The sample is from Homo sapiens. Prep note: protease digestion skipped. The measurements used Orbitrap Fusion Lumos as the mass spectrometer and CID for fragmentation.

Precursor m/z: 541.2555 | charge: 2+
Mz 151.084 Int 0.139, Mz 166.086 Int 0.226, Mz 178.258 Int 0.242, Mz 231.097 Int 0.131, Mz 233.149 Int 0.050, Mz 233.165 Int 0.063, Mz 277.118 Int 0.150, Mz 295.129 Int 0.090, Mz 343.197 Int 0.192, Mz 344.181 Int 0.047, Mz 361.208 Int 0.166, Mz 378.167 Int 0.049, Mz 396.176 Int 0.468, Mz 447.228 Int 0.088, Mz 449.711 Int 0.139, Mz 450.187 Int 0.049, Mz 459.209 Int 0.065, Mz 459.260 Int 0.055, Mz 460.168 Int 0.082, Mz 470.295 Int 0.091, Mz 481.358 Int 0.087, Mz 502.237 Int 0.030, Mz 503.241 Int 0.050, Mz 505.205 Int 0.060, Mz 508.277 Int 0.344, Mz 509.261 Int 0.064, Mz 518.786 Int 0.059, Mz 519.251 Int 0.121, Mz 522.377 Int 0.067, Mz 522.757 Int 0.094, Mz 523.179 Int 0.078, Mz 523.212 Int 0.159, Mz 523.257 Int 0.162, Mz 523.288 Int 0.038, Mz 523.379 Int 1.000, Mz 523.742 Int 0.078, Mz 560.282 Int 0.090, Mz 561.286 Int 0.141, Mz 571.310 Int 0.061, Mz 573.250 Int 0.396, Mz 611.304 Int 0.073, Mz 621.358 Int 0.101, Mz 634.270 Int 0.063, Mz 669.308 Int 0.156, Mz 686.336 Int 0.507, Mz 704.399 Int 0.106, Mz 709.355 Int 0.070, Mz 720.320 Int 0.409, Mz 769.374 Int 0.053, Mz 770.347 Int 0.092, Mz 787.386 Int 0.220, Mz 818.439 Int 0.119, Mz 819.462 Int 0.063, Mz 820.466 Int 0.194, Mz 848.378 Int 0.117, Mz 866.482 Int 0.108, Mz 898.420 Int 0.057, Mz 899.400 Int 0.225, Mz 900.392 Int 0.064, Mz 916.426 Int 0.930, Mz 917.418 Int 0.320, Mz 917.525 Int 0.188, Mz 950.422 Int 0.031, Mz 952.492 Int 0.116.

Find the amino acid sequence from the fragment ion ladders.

Since the precursor at m/z 541.2555 has charge 2+, its neutral mass is 1080.496 Da.

Take water plus a proton (19.018) as the start and read the y series from the C-terminus:
y1 166.086: +147.068 = F
y2 295.129: +129.043 = E
y3 396.176: +101.047 = T
y4 509.261: +113.085 = L/I
Step from the final y ion to the whole peptide (MH+): 572.24 = a gap that this step does not resolve

b ladder, read from the N-terminal end, beginning with a proton (1.007):
b2 231.097: +230.090 = possibly E + T, or M + V
b3 344.181: +113.084 = L/I
b4 459.209: +115.028 = D
b5 573.250: +114.041 = N
b6 686.336: +113.086 = L/I
b7 787.386: +101.050 = T
b8 916.426: +129.040 = E
Step from the final b ion to the whole peptide (MH+ - H2O): 147.07 = F

The steps fix (230.090 Da)LDNLTEF, where a mass stands for residues that they leave open. Each L may be isoleucine.

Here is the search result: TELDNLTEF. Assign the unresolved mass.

230.090 = TE (calculated 230.090)
Peptide mass: 1080.498 Da (calculated).

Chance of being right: 0.99
What each peak is: 166.086 y1, 231.097 b2, 277.118 y2-18, 295.129 y2, 344.181 b3, 378.167 y3-18, 396.176 y3, 459.209 b4, 509.261 y4, 573.250 b5, 669.308 b6-17, 686.336 b6, 720.320 y6-18, 769.374 b7-18, 787.386 b7, 898.420 b8-18, 899.400 b8-17, 916.426 b8